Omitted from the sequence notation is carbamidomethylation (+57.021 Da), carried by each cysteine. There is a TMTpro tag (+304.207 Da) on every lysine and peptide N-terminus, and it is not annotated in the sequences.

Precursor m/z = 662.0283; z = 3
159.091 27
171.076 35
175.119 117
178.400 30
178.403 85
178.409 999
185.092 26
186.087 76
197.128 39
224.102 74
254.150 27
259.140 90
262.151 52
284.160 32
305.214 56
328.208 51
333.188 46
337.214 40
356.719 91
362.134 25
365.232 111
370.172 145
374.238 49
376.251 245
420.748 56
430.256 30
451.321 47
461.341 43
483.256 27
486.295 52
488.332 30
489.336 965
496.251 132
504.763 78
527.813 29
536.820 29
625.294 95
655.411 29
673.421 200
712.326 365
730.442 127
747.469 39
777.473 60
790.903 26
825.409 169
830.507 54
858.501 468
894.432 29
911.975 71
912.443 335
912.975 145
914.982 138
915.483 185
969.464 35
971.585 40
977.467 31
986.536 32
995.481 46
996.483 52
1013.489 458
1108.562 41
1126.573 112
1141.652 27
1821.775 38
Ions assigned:
175.119,y1 +R
262.151,y2 +S
333.188,y3 +A
496.251,y4 +Y
625.294,y5 +E
712.326,y6 +S
825.409,y7 +L
912.443,y8 +S
1013.489,y9 +T
1126.573,y10 +L
376.251,b1 +A
489.336,b2 +L
673.421,b4 +PS
730.442,b5 +G
858.501,b6 +Q
971.585,b7 +L
894.432,y8-H2O
995.481,y9-H2O
1108.562,y10-H2O
655.411,b4-H2O
1141.652,b9-H2O
461.341,a2
830.507,a6
185.092,int(PS)
186.087,int(GQ)
370.172,int(PSGQ)
483.256,int(PSGQL)
305.214,intact tag
996.483,y9-H2O isotope
Top candidate: ALPSGQLTSLSEYASR (prob. 99%)
Mods: only the fixed ones | Molecular formula: C80[13C]7H143N21[15N]2O29 | Theoretical neutral mass: 1983.0598 Da | Bond coverage: 14 of 15 | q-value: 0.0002 | Protein: Heat shock protein 75 kDa, mitochondrial (TRAP1, Q12931) | Location: 474-489 | Species: Homo sapiens | Measured neutral mass: 1983.063 Da | Residues the ladder does not order: P3-S4

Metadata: Sample origin: Homo sapiens. Protease for the digest: trypsin. Acquisition: HCD on Orbitrap Fusion Lumos.